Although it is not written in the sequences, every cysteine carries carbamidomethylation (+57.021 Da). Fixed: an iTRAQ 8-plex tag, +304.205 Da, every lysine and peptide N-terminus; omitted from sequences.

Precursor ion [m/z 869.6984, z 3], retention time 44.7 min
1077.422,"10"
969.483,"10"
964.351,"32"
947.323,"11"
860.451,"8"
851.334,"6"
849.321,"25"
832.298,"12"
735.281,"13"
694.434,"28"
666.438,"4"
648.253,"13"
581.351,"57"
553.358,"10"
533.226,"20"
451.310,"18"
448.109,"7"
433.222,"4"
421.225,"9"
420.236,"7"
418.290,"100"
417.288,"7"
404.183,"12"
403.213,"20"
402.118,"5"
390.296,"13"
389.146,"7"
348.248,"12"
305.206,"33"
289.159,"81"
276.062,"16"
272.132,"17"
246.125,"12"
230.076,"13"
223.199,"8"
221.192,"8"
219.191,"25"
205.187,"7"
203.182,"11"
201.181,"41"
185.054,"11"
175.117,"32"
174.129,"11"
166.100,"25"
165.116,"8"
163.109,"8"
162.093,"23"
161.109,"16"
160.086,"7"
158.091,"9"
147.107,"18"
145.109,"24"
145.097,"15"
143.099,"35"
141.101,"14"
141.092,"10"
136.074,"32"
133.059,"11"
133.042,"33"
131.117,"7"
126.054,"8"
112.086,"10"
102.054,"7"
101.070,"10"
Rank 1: IYICDGDNDCLDNSDEDNR
Estimated confidence: 99%
Alternative assignments: n/a
Modified residues: only the fixed ones; Chemical formula: C96[13C]7H159N30[15N]O44S2; Theoretical neutral mass: 2606.0804 Da; Precursor mass error: -2.7 ppm; Bonds covered: 13 of 18; Protein: Megalin, isoform A (mgl, A8JTM7); Protein's organism: Drosophila melanogaster; Precursor neutral mass: 2606.073 Da; Order not fixed by the main ion series: C4-D5, G6-C10
Labelled peaks: 418.290 (b_1); 289.159 (y_2); 581.351 (b_2); 305.206 (tag ion); 133.042 (imm(C(cam))); 175.117 (y_1); 136.074 (imm(Y)); 964.351 (y_8); 694.434 (b_3); 849.321 (y_7); 533.226 (y_4); 272.132 (y_2-NH3); 276.062 (internal-CD); 648.253 (y_5); 390.296 (a_1); 230.076 (internal-DN); 735.281 (y_6); 404.183 (y_3); 832.298 (y_7-NH3); 947.323 (y_8-NH3); 553.358 (a_2); 112.086 (imm(R-NH3)); 1077.422 (y_9); 969.483 (b_5); 158.091 (y_1-NH3); 389.146 (internal-ICD); 102.054 (imm(E)); 448.109 (internal-CDGD); 402.118 (internal-DGDN); 666.438 (a_3)

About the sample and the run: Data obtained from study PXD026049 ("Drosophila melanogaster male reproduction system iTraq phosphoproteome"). Sampled organism(s): Drosophila melanogaster. Sample details: material: male reproductive system (testis, accessory gland, ejaculatory duct, ejaculatory bulb); extract: TiO2 phosphopeptide enrichment; mixed conditions: Wolbachia wMel-infected and uninfected males, 3 replicates each. The digestion used trypsin. Fragmentation: HCD; instrument: Q Exactive HF.